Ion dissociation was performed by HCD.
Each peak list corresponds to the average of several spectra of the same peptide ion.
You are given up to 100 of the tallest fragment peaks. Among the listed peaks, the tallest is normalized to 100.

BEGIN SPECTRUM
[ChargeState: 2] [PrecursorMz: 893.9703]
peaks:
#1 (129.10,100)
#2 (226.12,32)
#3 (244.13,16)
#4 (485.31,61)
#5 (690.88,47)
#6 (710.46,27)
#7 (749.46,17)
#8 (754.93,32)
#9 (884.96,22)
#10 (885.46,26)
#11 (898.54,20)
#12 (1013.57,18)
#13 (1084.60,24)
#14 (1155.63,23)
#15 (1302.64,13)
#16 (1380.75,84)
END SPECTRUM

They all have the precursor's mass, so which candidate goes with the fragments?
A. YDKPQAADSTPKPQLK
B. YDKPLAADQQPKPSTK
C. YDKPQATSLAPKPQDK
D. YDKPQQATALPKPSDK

Candidate A. Matched b and y ions by option: 10 for A, 3 for B, 5 for C and 4 for D.

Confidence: 99%
Peak labels: 129.10 = y1-H2O+ | 226.12 = internal PQ | 244.13 = internal DK | 485.31 = y4+ | 690.88 = y13++ | 710.46 = y6+ | 754.93 = y14++ | 884.96 = prec-H2O++ | 885.46 = prec-NH3++ | 898.54 = y8+ | 1013.57 = y9+ | 1084.60 = y10+ | 1155.63 = y11+ | 1302.64 = b12+ | 1380.75 = y13+